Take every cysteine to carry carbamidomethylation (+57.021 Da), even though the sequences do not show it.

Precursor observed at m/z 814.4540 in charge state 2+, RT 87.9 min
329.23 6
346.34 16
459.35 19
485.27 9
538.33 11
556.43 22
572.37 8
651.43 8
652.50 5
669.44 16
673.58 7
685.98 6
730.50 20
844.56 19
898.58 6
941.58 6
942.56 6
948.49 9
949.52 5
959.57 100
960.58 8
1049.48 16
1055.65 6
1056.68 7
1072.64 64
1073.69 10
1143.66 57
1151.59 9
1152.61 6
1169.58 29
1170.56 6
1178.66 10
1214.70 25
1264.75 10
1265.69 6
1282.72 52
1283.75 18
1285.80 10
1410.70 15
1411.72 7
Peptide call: ITQAAAIDNGTLIQAK
Chance of being right: 99%
Competing matches: nothing close
PTMs: none
Theoretical neutral mass: 1626.8941 Da
Bond coverage: 12 of 15
Protein match: phosphatidylserine decarboxylase (B9G79_09780, A0A1Z3N8P4)
Residues: 98-113
Organism: Bdellovibrio bacteriovorus
Precursor neutral mass: 1626.893 Da
Fragment annotation:
| m/z | ion |
|---|---|
| 959.57 | y9 |
| 1072.64 | y10 |
| 1143.66 | y11 |
| 1282.72 | b13 |
| 1169.58 | b12 |
| 1214.70 | y12 |
| 556.43 | b6 |
| 730.50 | y7 |
| 844.56 | y8 |
| 459.35 | y4 |
| 1283.75 | b13 iso1 |
| 669.44 | b7 |
| 346.34 | y3 |
| 1410.70 | b14 |
| 538.33 | b6-H2O |
| 1285.80 | y13 |
| 1073.69 | y10 iso1 |
| 1264.75 | b13-H2O |
| 1151.59 | b12-H2O |
| 485.27 | b5 |
| 572.37 | y5 |
| 651.43 | b7-H2O |
| 960.58 | y9 iso1 |
| 1056.68 | b11 |
| 1411.72 | b14 iso1 |
| 673.58 | y6 |
| 1170.56 | b12 iso1 |
| 941.58 | y9-H2O |
| 329.23 | y3-NH3 |
| 898.58 | b9 |
| 1055.65 | y10-NH3 |

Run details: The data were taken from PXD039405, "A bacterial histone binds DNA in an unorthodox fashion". Conditions of this sample: organism: Bdellovibrio bacteriovorus; material: cells; extract: sucrose gradient top fraction (soluble cytosolic proteins); method: LTQ Orbitrap Velos, CID, 120 min stepped gradient. Enzymatic digestion was performed using trypsin. Fragmentation was carried out by CID. Fragments were measured at unit resolution, so match them within 0.5 m/z.